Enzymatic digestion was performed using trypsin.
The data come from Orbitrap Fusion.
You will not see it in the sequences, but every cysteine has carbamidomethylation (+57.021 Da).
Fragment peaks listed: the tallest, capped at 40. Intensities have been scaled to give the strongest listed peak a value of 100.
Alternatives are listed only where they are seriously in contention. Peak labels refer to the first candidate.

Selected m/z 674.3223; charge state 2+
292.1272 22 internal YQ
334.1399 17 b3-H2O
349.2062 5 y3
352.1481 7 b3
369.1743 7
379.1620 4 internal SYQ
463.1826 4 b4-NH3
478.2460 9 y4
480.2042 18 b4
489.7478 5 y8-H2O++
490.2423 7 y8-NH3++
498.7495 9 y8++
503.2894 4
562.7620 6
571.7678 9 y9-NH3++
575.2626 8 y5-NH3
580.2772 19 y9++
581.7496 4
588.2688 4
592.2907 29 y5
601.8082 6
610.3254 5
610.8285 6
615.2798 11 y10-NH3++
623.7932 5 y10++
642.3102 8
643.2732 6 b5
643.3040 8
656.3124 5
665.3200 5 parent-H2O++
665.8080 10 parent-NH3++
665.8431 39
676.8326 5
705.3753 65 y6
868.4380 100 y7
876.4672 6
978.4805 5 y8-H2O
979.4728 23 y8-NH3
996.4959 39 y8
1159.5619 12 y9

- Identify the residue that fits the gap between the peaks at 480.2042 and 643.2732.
  Here the gap is 163.0690, a match for tyrosine (Y) with its residue mass of 163.0633.

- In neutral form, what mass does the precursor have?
  In daltons, 1346.630, from (m/z − 1.00728) × 2.

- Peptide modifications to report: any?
  None to report.

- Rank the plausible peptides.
  TSYQYLNETTK, probability 99%

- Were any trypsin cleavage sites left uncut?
  Count: 0.